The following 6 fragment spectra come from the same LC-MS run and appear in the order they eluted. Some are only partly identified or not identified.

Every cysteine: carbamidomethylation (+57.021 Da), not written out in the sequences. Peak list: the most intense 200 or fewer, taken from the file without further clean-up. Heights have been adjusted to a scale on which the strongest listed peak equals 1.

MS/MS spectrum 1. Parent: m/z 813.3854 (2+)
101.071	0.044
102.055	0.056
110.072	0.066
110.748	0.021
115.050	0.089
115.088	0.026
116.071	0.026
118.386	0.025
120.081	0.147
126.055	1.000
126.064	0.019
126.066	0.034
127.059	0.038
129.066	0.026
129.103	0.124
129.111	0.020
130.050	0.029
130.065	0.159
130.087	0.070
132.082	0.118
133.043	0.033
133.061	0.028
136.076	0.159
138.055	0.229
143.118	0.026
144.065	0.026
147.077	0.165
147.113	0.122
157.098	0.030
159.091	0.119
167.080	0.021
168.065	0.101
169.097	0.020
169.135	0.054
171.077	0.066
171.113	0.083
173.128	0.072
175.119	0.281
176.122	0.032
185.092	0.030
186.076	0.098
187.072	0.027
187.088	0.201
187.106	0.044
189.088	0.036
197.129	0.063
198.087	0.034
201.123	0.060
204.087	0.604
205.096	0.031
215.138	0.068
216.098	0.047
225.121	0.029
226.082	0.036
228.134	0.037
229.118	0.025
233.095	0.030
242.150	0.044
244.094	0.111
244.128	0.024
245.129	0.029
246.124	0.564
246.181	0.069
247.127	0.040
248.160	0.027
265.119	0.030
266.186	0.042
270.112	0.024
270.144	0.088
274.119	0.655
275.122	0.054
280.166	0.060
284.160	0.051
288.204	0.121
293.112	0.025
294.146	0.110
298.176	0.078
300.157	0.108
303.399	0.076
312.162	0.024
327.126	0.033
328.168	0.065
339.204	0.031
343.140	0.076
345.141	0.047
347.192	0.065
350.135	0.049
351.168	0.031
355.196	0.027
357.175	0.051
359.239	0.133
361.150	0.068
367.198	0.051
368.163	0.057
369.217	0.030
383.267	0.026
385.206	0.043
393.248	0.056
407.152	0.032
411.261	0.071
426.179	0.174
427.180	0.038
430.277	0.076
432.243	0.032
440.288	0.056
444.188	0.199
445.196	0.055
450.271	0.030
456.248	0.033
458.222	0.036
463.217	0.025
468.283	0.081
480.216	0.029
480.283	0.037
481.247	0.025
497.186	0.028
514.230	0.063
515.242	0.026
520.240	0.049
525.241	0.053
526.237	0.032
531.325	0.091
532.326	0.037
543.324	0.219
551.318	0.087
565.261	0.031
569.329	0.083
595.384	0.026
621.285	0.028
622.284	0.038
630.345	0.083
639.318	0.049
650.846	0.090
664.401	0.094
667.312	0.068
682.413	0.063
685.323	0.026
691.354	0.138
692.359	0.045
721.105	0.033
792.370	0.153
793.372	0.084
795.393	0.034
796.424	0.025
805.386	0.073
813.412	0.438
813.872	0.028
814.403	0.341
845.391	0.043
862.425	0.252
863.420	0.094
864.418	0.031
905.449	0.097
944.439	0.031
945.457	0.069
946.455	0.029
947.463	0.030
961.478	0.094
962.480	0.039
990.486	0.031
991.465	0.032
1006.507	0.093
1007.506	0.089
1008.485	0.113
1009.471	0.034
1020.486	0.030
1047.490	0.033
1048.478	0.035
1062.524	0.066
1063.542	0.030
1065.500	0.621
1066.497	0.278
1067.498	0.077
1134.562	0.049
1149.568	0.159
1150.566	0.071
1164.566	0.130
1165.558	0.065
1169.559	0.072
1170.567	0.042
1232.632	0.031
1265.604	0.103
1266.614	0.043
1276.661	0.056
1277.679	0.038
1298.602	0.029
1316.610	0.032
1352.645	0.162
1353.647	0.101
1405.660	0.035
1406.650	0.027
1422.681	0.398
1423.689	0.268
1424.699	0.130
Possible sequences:
1. SWSTVGN(hexnac)CTAALR: 0.85
Theoretical neutral mass: 1624.7515 Da
Precursor error: +2.9 ppm
Share of listed intensity explained: 27%
Measured neutral mass: 1624.756 Da
Explained peaks:
* 133.043 = imm C(cam)
* 159.091 = imm W
* 175.119 = y1
* 176.122 = y1 iso1
* 244.128 = internal-TAA
* 246.124 = a2
* 247.127 = a2 iso1
* 274.119 = b2
* 275.122 = b2 iso1
* 288.204 = y2
* 343.140 = b3-H2O
* 359.239 = y3
* 361.150 = b3
* 430.277 = y4
* 444.188 = b4-H2O
* 531.325 = y5
* 532.326 = y5 iso1
* 691.354 = y6
* 692.359 = y6 iso1
* 1008.485 = y7
* 1047.490 = y8-H2O
* 1048.478 = y8-NH3
* 1065.500 = y8
* 1066.497 = y8 iso1
* 1067.498 = y8 iso2
* 1164.566 = y9
* 1265.604 = y10
* 1266.614 = y10 iso1
* 1352.645 = y11
* 1353.647 = y11 iso1

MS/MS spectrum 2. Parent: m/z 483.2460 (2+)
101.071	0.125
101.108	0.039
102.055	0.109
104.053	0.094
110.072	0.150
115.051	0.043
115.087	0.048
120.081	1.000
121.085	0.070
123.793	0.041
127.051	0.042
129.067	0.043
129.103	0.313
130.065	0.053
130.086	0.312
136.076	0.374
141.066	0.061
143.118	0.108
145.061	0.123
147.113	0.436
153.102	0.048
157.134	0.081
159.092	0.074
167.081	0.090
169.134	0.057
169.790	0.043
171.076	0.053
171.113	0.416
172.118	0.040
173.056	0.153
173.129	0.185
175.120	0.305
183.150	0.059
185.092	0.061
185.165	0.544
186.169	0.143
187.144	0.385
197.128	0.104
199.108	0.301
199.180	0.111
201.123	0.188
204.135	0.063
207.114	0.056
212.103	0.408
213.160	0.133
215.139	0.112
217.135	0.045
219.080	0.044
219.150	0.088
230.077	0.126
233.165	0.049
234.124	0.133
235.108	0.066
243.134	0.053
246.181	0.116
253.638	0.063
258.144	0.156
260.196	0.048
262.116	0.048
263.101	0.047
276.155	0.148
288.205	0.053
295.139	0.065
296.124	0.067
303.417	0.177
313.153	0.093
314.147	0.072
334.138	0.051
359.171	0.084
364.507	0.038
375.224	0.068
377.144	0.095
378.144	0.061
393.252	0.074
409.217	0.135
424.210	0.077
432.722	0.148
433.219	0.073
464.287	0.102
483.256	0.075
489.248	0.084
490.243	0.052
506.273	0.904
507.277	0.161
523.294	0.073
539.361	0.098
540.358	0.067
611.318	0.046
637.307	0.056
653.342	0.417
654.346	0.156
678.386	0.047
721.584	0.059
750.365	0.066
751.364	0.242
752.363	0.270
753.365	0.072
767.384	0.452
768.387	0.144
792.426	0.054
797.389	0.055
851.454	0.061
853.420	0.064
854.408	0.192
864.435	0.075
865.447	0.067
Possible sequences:
1. TPNFPSFR: 0.99
Theoretical neutral mass: 964.4767 Da
Precursor error: +0.8 ppm
Share of listed intensity explained: 37%
Measured neutral mass: 964.477 Da
Explained peaks:
* 120.081 = imm F
* 121.085 = imm F iso1
* 171.113 = a2
* 172.118 = a2 iso1
* 175.120 = y1
* 199.108 = b2
* 253.638 = y4(2+)
* 295.139 = b3-H2O
* 296.124 = b3-NH3
* 313.153 = b3
* 359.171 = internal-PNF
* 409.217 = y3
* 424.210 = y7-NH3(2+)
* 432.722 = y7(2+)
* 433.219 = y7(2+) iso1
* 489.248 = y4-NH3
* 506.273 = y4
* 507.277 = y4 iso1
* 653.342 = y5
* 654.346 = y5 iso1
* 750.365 = y6-NH3
* 767.384 = y6
* 768.387 = y6 iso1
* 864.435 = y7

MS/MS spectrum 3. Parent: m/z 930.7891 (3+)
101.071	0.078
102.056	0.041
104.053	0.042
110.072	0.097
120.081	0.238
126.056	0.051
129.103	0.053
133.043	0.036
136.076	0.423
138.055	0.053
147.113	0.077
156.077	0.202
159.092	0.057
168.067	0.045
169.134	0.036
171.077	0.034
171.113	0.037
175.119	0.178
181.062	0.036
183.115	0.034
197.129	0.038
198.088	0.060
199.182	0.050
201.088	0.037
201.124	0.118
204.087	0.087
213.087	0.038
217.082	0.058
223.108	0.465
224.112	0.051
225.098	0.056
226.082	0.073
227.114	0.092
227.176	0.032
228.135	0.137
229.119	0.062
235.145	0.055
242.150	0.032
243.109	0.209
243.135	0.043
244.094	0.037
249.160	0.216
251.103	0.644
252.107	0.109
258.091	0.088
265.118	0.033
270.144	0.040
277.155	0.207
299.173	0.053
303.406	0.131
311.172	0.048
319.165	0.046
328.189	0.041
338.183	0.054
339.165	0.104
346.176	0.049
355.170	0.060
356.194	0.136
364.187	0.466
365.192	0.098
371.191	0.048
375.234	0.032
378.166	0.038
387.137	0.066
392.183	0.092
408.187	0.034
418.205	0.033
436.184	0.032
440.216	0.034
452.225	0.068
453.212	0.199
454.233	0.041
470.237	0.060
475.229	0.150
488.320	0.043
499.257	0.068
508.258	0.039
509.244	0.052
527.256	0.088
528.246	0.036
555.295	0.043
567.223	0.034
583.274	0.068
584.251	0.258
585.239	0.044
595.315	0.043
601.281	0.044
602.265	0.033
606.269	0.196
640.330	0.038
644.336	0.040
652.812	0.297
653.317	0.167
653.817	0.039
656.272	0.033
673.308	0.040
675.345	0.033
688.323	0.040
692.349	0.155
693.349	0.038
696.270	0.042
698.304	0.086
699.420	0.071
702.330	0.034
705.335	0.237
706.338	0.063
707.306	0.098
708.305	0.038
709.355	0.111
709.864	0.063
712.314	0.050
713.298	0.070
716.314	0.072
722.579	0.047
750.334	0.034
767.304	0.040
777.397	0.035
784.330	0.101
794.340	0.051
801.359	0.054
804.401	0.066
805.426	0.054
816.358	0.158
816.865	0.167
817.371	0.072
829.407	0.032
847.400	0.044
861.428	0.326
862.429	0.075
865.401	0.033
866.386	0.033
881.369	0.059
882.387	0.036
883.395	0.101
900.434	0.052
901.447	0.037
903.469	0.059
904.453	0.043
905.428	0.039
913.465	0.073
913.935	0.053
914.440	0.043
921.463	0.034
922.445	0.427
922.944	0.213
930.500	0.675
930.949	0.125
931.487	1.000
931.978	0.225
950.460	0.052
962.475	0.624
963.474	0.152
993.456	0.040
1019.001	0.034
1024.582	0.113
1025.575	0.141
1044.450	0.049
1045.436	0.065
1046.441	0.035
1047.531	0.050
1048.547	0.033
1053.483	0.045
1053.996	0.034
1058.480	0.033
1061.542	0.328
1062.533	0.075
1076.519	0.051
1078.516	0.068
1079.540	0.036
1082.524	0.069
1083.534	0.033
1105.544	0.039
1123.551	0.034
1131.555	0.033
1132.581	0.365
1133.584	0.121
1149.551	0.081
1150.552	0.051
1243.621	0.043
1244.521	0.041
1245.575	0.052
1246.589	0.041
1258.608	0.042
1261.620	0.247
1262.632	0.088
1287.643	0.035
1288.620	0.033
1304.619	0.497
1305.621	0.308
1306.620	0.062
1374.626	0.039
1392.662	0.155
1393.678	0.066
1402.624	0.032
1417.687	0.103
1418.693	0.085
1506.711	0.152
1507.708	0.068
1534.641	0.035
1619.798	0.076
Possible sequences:
1. SYIYLDTETSSILPCNQIHTVQAH: 0.99
Theoretical neutral mass: 2789.3330 Da
Precursor error: +4.4 ppm
Share of listed intensity explained: 28%
Measured neutral mass: 2789.345 Da
Explained peaks:
* 101.071 = imm Q
* 102.056 = imm E
* 110.072 = imm H
* 133.043 = imm C(cam)
* 136.076 = imm Y
* 156.077 = y1
* 223.108 = a2
* 224.112 = a2 iso1
* 227.114 = y2
* 251.103 = b2
* 252.107 = b2 iso1
* 299.173 = internal-VQA
* 338.183 = internal-HTV
* 346.176 = b3-H2O
* 355.170 = y3
* 356.194 = internal-NQI
* 364.187 = b3
* 365.192 = b3 iso1
* 392.183 = internal-YLD
* 440.216 = internal-YIY
* 499.257 = a4
* 509.244 = b4-H2O
* 527.256 = b4
* 555.295 = y5
* 640.330 = b5
* 652.812 = y11(2+)
* 653.317 = y11(2+) iso1
* 653.817 = y11(2+) iso2
* 692.349 = y6
* 693.349 = y6 iso1
* 709.355 = y12(2+)
* 750.334 = internal-PCNQIH
* 805.426 = y7
* 1047.531 = y9
* 1123.551 = y20-H2O(2+)
* 1261.620 = y22-H2O(2+)
* 1304.619 = y11
* 1305.621 = y11 iso1
* 1306.620 = y11 iso2

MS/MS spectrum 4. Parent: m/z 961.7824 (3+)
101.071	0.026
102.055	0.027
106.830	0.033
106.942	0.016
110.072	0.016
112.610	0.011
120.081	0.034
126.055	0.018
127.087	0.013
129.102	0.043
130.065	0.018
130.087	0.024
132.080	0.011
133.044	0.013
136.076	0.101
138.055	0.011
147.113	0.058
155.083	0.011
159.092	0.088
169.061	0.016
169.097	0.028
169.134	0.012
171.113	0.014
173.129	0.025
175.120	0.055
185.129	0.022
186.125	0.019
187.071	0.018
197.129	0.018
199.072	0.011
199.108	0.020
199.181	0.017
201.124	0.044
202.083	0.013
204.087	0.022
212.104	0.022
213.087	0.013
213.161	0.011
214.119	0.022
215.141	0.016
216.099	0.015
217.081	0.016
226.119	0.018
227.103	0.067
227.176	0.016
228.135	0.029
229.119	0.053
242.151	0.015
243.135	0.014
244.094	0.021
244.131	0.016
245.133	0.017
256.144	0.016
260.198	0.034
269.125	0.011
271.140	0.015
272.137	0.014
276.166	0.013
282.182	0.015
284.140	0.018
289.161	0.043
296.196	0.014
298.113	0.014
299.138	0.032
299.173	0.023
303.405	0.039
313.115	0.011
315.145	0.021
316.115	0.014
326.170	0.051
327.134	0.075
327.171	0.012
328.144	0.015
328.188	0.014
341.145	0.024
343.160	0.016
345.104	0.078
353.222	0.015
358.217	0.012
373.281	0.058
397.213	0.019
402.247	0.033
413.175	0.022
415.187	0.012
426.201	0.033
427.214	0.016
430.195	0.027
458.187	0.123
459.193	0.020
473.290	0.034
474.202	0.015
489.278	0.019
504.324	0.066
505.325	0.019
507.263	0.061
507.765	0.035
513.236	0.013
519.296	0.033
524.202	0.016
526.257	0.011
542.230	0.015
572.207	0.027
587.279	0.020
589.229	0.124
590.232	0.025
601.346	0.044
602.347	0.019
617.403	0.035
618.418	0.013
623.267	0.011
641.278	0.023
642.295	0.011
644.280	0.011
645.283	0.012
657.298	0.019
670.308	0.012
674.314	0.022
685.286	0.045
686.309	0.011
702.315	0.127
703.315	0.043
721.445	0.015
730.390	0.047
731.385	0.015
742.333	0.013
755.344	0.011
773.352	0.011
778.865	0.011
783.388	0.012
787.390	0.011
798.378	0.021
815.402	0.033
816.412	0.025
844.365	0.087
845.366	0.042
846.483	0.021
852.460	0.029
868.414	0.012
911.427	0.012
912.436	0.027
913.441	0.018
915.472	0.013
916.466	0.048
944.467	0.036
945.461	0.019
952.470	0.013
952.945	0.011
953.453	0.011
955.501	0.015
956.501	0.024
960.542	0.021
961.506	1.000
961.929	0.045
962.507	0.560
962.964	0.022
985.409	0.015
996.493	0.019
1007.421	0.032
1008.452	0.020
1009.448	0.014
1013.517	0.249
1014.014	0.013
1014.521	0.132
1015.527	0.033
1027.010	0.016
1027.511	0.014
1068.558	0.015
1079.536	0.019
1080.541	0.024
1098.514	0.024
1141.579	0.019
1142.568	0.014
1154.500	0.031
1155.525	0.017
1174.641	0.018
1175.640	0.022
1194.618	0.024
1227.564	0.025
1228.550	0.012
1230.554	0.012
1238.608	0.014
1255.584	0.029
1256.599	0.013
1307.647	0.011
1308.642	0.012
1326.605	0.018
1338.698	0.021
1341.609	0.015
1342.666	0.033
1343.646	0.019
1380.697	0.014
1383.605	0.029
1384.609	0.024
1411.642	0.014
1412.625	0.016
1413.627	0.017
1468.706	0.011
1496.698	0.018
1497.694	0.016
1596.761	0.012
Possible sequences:
1. EGEPEVTDQLEWQSNQPWEQALNR: 0.99
Theoretical neutral mass: 2882.3107 Da
Precursor error: +5.1 ppm
Share of listed intensity explained: 20%
Measured neutral mass: 2882.325 Da
Explained peaks:
* 101.071 = imm Q
* 102.055 = a1
* 159.092 = imm W
* 169.061 = b2-H2O
* 175.120 = y1
* 187.071 = b2
* 272.137 = y2-NH3
* 289.161 = y2
* 299.173 = internal-ALN
* 316.115 = b3
* 326.170 = internal-PEV
* 327.171 = internal-PEV iso1
* 402.247 = y3
* 413.175 = b4
* 473.290 = y4
* 507.263 = y8(2+)
* 507.765 = y8(2+) iso1
* 524.202 = b5-H2O
* 601.346 = y5
* 602.347 = y5 iso1
* 623.267 = b6-H2O
* 641.278 = b6
* 670.308 = internal-PEVTDQ
* 730.390 = y6
* 742.333 = b7
* 916.466 = y7
* 985.409 = b9
* 996.493 = y8-NH3
* 1013.517 = y8
* 1014.521 = y8 iso1
* 1015.527 = y8 iso2
* 1098.514 = b10
* 1141.579 = y9
* 1227.564 = y20-NH3(2+)
* 1238.608 = y10-NH3
* 1342.666 = y11
* 1413.627 = b12

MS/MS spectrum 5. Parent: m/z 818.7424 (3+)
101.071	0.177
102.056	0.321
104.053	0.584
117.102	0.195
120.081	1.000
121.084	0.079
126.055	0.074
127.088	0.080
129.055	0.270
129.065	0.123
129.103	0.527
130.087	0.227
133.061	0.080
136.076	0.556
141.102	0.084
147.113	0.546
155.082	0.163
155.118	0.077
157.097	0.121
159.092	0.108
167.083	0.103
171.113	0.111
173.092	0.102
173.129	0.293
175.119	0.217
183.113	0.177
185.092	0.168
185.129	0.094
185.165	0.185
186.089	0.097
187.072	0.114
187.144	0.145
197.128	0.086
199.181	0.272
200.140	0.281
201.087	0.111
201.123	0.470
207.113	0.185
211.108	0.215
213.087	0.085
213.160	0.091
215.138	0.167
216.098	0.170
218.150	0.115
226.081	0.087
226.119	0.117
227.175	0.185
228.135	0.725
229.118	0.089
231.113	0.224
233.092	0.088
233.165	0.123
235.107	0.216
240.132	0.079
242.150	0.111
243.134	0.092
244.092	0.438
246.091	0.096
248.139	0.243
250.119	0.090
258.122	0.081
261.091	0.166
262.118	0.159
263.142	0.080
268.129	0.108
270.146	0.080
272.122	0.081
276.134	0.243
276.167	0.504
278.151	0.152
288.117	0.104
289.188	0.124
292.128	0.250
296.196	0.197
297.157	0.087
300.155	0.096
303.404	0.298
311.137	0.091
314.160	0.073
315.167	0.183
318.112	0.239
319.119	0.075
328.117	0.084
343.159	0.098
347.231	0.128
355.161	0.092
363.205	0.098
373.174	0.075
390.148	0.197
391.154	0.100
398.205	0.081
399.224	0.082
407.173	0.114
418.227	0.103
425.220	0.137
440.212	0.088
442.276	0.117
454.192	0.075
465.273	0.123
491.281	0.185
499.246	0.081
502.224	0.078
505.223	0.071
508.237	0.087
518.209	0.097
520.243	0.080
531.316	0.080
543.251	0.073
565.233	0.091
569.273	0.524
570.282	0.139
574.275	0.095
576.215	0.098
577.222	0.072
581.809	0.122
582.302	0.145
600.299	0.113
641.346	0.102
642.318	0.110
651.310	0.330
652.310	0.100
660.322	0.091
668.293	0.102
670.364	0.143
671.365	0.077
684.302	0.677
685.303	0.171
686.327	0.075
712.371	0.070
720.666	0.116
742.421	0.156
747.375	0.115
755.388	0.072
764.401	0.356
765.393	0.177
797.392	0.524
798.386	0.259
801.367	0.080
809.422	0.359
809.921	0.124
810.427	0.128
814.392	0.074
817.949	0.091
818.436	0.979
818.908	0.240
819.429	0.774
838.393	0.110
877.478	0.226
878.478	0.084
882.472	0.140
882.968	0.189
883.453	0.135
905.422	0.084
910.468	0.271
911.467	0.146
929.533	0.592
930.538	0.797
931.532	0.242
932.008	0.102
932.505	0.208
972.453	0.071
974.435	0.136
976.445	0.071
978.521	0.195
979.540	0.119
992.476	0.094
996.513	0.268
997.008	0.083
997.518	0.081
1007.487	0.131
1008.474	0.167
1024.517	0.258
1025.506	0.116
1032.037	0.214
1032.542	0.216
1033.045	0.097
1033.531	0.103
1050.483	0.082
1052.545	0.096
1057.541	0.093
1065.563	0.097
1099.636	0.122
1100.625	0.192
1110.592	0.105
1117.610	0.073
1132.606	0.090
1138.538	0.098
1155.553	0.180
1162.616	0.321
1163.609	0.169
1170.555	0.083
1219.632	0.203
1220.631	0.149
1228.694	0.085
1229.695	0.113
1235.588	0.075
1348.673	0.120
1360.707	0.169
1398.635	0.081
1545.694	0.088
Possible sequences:
1. VTLSCVGGMSLEGPSTLLCGSSLK with an M+1 precursor: 0.90
Theoretical neutral mass: 2452.2012 Da
Share of listed intensity explained: 19%
Measured neutral mass: 2453.205 Da (M+1 peak)
Explained peaks:
* 102.056 = imm E
* 104.053 = imm M
* 129.103 = y1-H2O
* 130.087 = y1-NH3
* 147.113 = y1
* 173.129 = a2
* 183.113 = b2-H2O
* 201.123 = b2
* 246.091 = internal-GGM
* 296.196 = b3-H2O
* 300.155 = internal-LEG
* 343.159 = internal-GPST
* 347.231 = y3
* 399.224 = internal-PSTL
* 491.281 = y5
* 543.251 = b5-H2O
* 581.809 = y11(2+)
* 642.318 = b6-H2O
* 651.310 = y6
* 652.310 = y6 iso1
* 747.375 = y7-NH3
* 764.401 = y7
* 877.478 = y8
* 878.478 = y8 iso1
* 905.422 = b9
* 974.435 = b10-H2O
* 978.521 = y9
* 1065.563 = y10
* 1162.616 = y11
* 1219.632 = y12
* 1220.631 = y12 iso1
* 1348.673 = y13

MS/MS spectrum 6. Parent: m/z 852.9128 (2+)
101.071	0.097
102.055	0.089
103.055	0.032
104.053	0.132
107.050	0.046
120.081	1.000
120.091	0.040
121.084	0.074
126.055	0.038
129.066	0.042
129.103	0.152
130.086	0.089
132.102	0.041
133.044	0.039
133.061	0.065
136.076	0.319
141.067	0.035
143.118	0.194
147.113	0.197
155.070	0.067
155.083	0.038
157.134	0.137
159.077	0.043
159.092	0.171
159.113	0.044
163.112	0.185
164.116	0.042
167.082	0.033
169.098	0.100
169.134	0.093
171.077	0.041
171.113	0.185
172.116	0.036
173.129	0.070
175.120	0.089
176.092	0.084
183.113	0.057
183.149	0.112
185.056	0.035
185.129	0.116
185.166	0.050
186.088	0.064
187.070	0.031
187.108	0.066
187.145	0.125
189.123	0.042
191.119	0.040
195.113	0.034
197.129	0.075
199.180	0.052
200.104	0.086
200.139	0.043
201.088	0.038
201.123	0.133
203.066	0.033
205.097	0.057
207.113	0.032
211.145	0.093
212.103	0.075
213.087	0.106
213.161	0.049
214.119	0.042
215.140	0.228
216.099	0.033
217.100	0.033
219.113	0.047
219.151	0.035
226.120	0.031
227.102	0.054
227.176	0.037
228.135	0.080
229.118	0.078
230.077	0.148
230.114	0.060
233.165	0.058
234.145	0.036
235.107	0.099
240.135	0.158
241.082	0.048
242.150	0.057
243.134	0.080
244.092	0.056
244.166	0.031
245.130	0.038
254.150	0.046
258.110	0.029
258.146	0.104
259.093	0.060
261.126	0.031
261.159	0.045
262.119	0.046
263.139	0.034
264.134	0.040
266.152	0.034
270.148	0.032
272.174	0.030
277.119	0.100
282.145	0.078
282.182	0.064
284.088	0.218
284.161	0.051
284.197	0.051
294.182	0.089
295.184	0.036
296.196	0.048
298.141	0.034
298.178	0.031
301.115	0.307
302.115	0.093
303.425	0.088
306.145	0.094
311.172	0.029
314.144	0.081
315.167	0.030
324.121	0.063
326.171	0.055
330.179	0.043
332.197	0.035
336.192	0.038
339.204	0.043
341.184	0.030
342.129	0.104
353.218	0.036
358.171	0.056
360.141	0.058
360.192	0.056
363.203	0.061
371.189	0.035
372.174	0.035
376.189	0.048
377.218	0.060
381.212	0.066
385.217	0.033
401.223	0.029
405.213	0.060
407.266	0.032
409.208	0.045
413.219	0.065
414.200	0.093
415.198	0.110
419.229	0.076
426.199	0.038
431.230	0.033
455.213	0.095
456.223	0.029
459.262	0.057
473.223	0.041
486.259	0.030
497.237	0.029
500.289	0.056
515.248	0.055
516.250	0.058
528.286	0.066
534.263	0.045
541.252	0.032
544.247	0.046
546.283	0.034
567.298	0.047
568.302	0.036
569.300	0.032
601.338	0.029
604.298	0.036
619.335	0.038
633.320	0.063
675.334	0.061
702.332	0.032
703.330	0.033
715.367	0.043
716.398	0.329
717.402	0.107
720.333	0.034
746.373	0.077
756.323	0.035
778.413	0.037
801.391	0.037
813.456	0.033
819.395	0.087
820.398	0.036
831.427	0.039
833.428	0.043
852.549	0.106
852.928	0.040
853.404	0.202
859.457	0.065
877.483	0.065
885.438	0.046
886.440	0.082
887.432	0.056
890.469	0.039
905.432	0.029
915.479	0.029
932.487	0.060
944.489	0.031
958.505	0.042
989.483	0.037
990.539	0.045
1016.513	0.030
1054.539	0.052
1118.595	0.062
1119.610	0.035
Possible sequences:
1. VSAFIDWIEETIAN(-nh3)N: 0.65
2. VSAFIDWIEETIANN(-nh3): 0.10
Measured neutral mass: 1703.811 Da
Explained peaks (best match):
* 102.055 = imm E
* 120.081 = imm F
* 121.084 = imm F iso1
* 133.061 = y1
* 159.092 = imm W
* 159.113 = a2
* 169.098 = b2-H2O
* 187.108 = b2
* 230.077 = y2
* 240.135 = b3-H2O
* 258.146 = b3
* 282.145 = internal-IAN(-nh3)
* 284.088 = y3-NH3
* 301.115 = y3
* 302.115 = y3 iso1
* 306.145 = internal-SAF
* 332.197 = internal-AFI
* 342.129 = internal-EET-H2O
* 360.141 = internal-EET
* 376.189 = internal-FID
* 377.218 = a4
* 405.213 = b4
* 414.200 = y4
* 415.198 = internal-IDW
* 419.229 = internal-SAFI
* 473.223 = internal-IEET
* 497.237 = y5-H2O
* 500.289 = b5-H2O
* 515.248 = y5
* 528.286 = internal-IDWI
* 633.320 = b6
* 801.391 = b7-H2O
* 819.395 = b7
* 820.398 = b7 iso1
* 932.487 = b8

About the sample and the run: The study's record names Homo sapiens and Mus musculus. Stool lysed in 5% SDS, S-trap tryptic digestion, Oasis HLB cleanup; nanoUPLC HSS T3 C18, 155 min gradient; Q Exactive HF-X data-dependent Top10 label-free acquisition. Proteins were proteolysed with trypsin. Fragmentation | HCD.